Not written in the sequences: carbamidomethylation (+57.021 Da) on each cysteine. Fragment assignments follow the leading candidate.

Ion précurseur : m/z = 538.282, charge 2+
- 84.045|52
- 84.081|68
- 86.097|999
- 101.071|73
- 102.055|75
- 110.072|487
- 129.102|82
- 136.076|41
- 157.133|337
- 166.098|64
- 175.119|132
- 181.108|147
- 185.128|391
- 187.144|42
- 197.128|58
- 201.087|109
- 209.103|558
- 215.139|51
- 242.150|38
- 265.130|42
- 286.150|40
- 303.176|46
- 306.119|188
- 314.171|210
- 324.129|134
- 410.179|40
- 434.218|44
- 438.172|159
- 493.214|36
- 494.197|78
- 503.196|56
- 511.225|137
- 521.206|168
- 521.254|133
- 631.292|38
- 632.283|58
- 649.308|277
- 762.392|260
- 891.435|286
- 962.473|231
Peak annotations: imm. L/I (86.097); b2 (185.128); a2 (157.133); y7 (891.435); y5 (649.308); y6 (762.392); y8 (962.473); b3 (314.171); y4 (521.254); y1 (175.119); int(AE) (201.087); imm. E (102.055); imm. Q (101.071); y5-17 (632.283); imm. E-18 (84.045); y2 (303.176); y3 (434.218); y2-17 (286.150); int(LQ) (242.150); y5-18 (631.292)
Peptide: IAELQSMQR
Confidence: firm, 99%
Chemical formula: C44H78N14O15S | Explained intensity: 59% | Backbone bonds with an ion: 8 of 8 | Precursor neutral mass: 1074.549 Da | Order taken from the database: none

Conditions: Proteins were subjected to digestion with trypsin. These are HCD spectra.